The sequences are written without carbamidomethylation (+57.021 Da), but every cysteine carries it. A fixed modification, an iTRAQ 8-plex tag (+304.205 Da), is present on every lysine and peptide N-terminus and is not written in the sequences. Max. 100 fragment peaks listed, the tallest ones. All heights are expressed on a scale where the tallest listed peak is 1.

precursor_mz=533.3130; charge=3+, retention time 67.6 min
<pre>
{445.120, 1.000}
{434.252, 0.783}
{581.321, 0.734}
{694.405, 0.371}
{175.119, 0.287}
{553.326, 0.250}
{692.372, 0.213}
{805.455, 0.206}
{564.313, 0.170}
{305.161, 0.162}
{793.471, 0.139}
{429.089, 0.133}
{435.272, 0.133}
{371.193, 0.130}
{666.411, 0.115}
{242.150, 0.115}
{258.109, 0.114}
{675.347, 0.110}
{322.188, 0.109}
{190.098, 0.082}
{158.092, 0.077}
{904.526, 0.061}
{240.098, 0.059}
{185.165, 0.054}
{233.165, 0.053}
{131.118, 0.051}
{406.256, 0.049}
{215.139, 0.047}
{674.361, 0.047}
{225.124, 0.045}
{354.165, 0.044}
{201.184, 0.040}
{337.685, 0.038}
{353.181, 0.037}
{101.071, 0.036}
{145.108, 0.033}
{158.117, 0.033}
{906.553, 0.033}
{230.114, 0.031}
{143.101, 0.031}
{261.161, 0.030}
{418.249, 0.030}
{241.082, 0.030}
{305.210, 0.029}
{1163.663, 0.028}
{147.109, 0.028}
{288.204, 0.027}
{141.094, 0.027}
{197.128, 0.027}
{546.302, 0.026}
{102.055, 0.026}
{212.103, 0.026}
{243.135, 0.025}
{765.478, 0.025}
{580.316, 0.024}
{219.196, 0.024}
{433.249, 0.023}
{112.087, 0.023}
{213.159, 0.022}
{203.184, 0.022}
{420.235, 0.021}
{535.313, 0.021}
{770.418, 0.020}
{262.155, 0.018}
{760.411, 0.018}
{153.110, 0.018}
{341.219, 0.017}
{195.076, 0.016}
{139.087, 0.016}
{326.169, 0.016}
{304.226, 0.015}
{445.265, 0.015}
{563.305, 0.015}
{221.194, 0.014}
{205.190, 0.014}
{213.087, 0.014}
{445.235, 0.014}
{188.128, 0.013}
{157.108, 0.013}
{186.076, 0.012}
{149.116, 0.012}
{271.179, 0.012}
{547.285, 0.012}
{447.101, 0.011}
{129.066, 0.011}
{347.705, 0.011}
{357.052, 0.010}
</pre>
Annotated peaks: y1 +R (175.119); y2 +F (322.188); y3 +I (435.272); y4 +E (564.313); y5 +Q (692.372); y6 +L (805.455); y7 +V (904.526); b1 +E (434.252); b2 +F (581.321); b3 +L (694.405); b4 +V (793.471); b5 +L (906.553); b7 +QE (1163.663); y1-18 (157.108); y1-17 (158.092); y2-17 (305.161); y3-17 (418.249); y4-18 (546.302); y4-17 (547.285); y5-18 (674.361); y5-17 (675.347); y5-18^2 (337.685); b2-18 (563.305); a1 (406.256); a2 (553.326); a3 (666.411); a4 (765.478); int. LV-28 (185.165); int. LV (213.159); int. EI-28 (215.139); int. EI-18 (225.124); int. QE-28 (230.114); int. FL-28 (233.165); int. QE-18 (240.098); int. LQ (242.150); int. EI (243.135); int. QE (258.109); int. FL (261.161); int. VLQ (341.219); int. LQE-18 (353.181); int. LQE (371.193); immonium Q (101.071); immonium E (102.055); immonium R-17 (112.087); cleaved tag (305.210)
Shortlist:
- EFLVLQEIFR (confident, 99%)
Elemental formula: C69[13C]7H120N17[15N]O19
Calculated mass: 1596.9182 Da
Backbone bonds with an ion: 9 of 9
From protein: Calcium uptake protein 3, mitochondrial (Micu3, A0A8I6A2H6)
Residues: 249-258
Order taken from the database: none

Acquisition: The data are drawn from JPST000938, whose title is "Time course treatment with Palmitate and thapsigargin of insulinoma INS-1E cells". Sample: Rattus rattus. The proteins had been digested by trypsin. Note that the data were acquired on LTQ Orbitrap Velos with HCD fragmentation.